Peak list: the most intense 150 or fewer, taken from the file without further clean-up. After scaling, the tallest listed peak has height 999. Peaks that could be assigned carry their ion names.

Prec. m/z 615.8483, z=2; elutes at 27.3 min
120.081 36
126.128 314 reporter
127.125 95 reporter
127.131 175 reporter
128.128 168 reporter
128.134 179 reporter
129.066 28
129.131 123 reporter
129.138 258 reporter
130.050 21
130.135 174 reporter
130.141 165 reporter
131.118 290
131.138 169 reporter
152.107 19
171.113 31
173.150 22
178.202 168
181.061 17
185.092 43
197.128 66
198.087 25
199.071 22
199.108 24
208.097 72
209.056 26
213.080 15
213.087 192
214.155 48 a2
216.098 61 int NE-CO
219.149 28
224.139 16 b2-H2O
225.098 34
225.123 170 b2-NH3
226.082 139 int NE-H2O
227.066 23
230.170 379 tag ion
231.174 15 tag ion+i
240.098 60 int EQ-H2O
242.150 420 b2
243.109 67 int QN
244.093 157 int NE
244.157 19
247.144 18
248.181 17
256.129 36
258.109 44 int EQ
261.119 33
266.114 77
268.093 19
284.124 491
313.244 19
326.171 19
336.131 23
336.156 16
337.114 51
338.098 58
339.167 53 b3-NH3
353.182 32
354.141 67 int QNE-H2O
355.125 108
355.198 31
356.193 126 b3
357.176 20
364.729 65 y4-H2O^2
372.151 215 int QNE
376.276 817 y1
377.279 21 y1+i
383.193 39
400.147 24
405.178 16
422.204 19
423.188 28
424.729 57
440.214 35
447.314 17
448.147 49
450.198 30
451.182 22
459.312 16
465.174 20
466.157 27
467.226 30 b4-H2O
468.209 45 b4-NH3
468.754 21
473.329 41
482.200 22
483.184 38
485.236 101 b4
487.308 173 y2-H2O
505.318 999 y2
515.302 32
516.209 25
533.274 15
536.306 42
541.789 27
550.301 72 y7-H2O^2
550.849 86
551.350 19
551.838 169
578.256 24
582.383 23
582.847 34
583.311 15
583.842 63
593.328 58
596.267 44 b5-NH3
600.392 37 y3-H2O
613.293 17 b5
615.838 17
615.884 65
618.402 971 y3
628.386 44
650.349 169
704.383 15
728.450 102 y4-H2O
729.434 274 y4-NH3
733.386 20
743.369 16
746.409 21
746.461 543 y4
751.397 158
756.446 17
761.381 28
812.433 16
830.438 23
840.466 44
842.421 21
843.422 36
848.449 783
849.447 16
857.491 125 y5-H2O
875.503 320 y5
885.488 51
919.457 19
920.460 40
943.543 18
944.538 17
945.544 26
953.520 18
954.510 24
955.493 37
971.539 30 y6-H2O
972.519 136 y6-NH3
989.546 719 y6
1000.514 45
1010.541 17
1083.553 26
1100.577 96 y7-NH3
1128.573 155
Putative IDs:
1. LQNEQLEK[TMT6plex] (very high)
Modifications: a TMT 6/10/11-plex tag on K8 | Molecular formula: C50[13C]4H92N13[15N]O18 | Theoretical neutral mass: 1229.6819 Da | Mass error: +0.2 ppm | Explained intensity: 64% | Backbone bonds with an ion: 6 of 7 | Source protein: Nucleoprotein TPR (Tpr, F6ZDS4) | Organism: Mus musculus

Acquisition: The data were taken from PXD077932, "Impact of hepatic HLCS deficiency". The biological material was derived from Mus musculus. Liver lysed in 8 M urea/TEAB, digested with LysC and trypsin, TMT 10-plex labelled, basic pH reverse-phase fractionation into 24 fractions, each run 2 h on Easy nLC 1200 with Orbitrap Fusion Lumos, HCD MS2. Experimental condition: run type: fraction series; material: liver; genotype: Hlcs floxed; time: 24 h fasted; tmt mix: eGFP-injected control and iCre-injected Hlcs liver knockout; fraction: 3. Cleavage enzyme: trypsin. Instrument: Orbitrap Fusion Lumos (fragmentation by HCD).